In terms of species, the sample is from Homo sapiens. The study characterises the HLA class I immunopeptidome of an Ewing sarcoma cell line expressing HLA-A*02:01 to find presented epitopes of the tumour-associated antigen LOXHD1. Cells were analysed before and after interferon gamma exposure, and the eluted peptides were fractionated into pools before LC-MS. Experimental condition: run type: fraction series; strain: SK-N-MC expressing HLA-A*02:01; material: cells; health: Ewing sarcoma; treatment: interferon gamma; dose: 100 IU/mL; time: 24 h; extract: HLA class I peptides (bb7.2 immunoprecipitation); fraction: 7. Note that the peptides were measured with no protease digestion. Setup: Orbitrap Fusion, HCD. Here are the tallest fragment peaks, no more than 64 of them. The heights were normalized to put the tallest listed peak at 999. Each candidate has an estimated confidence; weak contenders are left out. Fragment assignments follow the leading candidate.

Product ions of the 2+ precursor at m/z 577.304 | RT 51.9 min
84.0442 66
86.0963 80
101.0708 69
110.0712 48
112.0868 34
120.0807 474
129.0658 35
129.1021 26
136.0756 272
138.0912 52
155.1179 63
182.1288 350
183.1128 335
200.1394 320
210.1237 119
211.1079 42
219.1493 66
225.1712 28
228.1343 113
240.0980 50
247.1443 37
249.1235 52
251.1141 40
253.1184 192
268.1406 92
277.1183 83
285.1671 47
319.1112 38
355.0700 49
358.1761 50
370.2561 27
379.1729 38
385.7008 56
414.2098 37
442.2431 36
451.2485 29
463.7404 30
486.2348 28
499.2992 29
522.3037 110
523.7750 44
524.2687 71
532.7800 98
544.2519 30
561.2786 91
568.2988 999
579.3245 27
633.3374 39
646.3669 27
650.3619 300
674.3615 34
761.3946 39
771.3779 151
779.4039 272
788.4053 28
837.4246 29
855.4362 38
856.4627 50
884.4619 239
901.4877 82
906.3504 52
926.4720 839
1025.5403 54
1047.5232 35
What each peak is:
mz,ion
253.1184,y2 +YA
522.3037,y4 +RI
650.3619,y5 +Q
779.4039,y6 +E
926.4720,y7 +F
463.7404,y7^2
1025.5403,y8 +V
228.1343,b2 +QV
788.4053,b6
901.4877,b7 +I
451.2485,b7^2
532.7800,b8^2 +Y
633.3374,y5-17
761.3946,y6-18
210.1237,b2-18
211.1079,b2-17
358.1761,b3-17
486.2348,b4-18
771.3779,b6-17
385.7008,b6-18^2
884.4619,b7-17
442.2431,b7-18^2
1047.5232,b8-17
523.7750,b8-18^2
524.2687,b8-17^2
101.0708,a1
200.1394,a2
568.2988,p-18^2
219.1493,VF-28 internal
247.1443,VF internal
249.1235,FE-28 internal
277.1183,FE internal
285.1671,QR internal
414.2098,EQR internal
561.2786,FEQR internal
84.0442,immonium E-18
86.0963,immonium L/I
112.0868,immonium R-17
120.0807,immonium F
136.0756,immonium Y
Putative IDs:
1) QVFEQRIYA | 99%
Mods: none; Formula: C53H80N14O15; Theoretical neutral mass: 1152.5928 Da; Bonds covered: 8 of 8; Neutral mass: 1152.593 Da; Stretches of unproven order: none